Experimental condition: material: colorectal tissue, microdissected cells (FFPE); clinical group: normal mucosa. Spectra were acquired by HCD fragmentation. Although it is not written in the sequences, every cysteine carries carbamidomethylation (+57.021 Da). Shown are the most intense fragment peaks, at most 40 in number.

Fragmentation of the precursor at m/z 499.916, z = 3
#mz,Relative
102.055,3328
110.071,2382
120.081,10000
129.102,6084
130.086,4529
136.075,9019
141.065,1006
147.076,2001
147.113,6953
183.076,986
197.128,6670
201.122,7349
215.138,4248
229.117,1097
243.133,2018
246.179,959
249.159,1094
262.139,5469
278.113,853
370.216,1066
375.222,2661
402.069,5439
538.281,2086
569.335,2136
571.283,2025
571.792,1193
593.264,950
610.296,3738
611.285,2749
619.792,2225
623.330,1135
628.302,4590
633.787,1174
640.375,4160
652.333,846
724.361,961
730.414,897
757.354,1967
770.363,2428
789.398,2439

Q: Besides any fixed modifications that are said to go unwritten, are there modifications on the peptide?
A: The answer is no.

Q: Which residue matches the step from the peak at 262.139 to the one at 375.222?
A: Measured gap 113.083 versus residue mass 113.084: a match to leucine or isoleucine (L/I).

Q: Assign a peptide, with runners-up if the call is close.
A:
1. ELNDRFANYIDK (confidence 99%)

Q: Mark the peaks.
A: [(102.055, "a1"), (120.081, "Imm-F"), (129.102, "y1-H2O"), (130.086, "y1-NH3"), (136.075, "Imm-Y"), (147.113, "y1"), (201.122, "int(ID-CO)"), (215.138, "a2"), (229.117, "int(ID)"), (243.133, "b2"), (262.139, "y2"), (278.113, "int(NY)"), (375.222, "y3"), (538.281, "y4"), (571.283, "y9 2+"), (610.296, "b5-H2O"), (619.792, "y10-NH3 2+"), (628.302, "b5"), (652.333, "y5"), (757.354, "b6-H2O")]